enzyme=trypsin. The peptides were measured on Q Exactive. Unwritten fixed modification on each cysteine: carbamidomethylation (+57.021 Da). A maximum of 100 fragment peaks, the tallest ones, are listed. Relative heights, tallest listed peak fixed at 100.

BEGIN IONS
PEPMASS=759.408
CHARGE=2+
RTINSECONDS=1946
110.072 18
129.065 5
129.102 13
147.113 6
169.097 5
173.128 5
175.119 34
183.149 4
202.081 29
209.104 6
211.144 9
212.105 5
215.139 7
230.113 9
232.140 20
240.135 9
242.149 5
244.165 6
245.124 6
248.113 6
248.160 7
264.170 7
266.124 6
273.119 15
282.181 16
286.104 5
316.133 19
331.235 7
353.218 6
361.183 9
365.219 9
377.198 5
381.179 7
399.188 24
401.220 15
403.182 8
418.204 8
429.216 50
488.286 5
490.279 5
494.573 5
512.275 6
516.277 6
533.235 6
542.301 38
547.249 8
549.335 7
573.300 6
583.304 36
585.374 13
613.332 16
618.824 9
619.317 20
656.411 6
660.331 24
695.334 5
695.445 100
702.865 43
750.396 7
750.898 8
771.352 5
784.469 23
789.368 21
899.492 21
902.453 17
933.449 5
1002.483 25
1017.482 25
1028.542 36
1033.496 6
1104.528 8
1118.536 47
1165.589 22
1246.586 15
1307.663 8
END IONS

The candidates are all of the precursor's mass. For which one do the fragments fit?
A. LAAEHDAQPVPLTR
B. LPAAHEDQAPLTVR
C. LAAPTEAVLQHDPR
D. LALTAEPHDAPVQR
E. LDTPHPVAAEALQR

B
The matched b and y ions number 4 for A, 17 for B, 5 for C, 2 for D and 2 for E.

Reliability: 99%
Marked peaks: {"imm(H)": 110.072, "y1": 175.119, "a2": 183.149, "b2": 211.144, "int. PAA": 240.135, "b3-H2O": 264.170, "b3": 282.181, "b4": 353.218, "b5": 490.279, "y10^2+": 583.304, "y5": 585.374, "y11^2+": 618.824, "b6": 619.317, "y6": 656.411, "y13^2+": 702.865, "precursor-H2O^2+": 750.396, "precursor-NH3^2+": 750.898, "y7": 784.469, "y8": 899.492, "b9": 933.449, "y9": 1028.542, "y10": 1165.589, "y12": 1307.663}
Probably co-isolated: SGGAQTDLELEGEGR, charge 2, m/z 759.86; its peaks: b3 202.081, y2 232.140, b4 273.119, y3 361.183, y4 418.204, y5 547.249, y6 660.331, y8 902.453, y9 1017.482, y10 1118.536, y11 1246.586